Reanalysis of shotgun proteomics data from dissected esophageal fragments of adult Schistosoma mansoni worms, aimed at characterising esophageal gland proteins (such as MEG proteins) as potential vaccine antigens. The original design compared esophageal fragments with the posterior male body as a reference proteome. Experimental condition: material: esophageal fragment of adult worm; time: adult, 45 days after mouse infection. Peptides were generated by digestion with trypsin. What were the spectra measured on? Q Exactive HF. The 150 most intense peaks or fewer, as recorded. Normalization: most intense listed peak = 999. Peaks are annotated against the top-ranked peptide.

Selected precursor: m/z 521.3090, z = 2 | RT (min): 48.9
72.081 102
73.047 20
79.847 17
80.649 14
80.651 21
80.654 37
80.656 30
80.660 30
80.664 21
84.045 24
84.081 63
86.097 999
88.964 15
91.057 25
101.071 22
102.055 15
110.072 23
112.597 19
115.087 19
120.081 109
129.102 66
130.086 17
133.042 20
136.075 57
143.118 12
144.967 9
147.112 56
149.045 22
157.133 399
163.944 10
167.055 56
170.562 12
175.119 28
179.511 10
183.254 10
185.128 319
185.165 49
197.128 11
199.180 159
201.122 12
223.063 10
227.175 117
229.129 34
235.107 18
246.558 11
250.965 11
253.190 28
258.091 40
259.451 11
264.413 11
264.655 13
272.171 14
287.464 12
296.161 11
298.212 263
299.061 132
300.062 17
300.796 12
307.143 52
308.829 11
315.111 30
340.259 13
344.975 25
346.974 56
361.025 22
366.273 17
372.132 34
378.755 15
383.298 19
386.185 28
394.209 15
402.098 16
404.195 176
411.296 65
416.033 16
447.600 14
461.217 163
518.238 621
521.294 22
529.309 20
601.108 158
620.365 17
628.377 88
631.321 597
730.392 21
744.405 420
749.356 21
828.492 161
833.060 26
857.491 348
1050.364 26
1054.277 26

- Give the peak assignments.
  147.112 is y1 +K; 307.143 is y2 +C(+57.02); 404.195 is y3 +P; 461.217 is y4 +G; 518.238 is y5 +G; 631.321 is y6 +I; 744.405 is y7 +L; 857.491 is y8 +I; 185.128 is b2 +AI; 298.212 is b3 +I; 411.296 is b4 +L; 129.102 is y1-18; 130.086 is y1-17; 386.185 is y3-18; 157.133 is a2; 383.298 is a4; 199.180 is internal II-28; 227.175 is internal II; 258.091 is internal PC(+57.02); 315.111 is internal GPC(+57.02); 340.259 is internal IIL; 372.132 is internal GGPC(+57.02); 84.081 is Imm-K-17; 86.097 is Imm-L/I; 133.042 is Imm-C(cam)

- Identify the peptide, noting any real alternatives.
  AIILIGGPC(+57.02)K
Match probability: 99%